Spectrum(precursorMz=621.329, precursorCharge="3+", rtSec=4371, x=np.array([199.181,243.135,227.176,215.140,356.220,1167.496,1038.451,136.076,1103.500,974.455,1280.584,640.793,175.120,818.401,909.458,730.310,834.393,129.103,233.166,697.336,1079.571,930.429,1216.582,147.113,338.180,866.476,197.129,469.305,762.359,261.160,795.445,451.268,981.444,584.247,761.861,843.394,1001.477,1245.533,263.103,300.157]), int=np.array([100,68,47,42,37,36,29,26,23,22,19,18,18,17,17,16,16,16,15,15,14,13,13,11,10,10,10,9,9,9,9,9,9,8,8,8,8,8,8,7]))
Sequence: IILEIIEGM[Oxidation]C[Carbamidomethyl]YLH[Carbamidomethyl]GK 60%
Neutral mass: 1860.965 Da
Fragment matches: [(129.103, "y1-H2O"), (136.076, "immonium Y"), (147.113, "y1"), (199.181, "a2"), (215.140, "int(LE-CO)"), (227.176, "b2"), (243.135, "int(LE)"), (300.157, "int(IEG)"), (356.220, "int(ILE)"), (469.305, "b4"), (584.247, "y9²⁺"), (640.793, "y10²⁺"), (697.336, "y11²⁺"), (761.861, "y12²⁺"), (762.359, "y12²⁺ M+1"), (818.401, "y13²⁺"), (834.393, "y6"), (974.455, "y8-CH4SO"), (1038.451, "y8"), (1103.500, "y9-CH4SO"), (1167.496, "y9"), (1216.582, "y10-CH4SO"), (1280.584, "y10")]

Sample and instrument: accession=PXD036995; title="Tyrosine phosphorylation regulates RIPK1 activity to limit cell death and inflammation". This one is from Homo sapiens. Recorded for this sample: strain: HEK293T; material: cells; genotype: overexpression of Flag-tagged human RIPK1; treatment: anti-Flag pull-down of Flag-RIPK1; extract: anti-Flag immunoprecipitate, in-gel tryptic digest. Proteolytic enzyme: trypsin. The peptide ions were fragmented by HCD; the mass spectrometer was Orbitrap Fusion.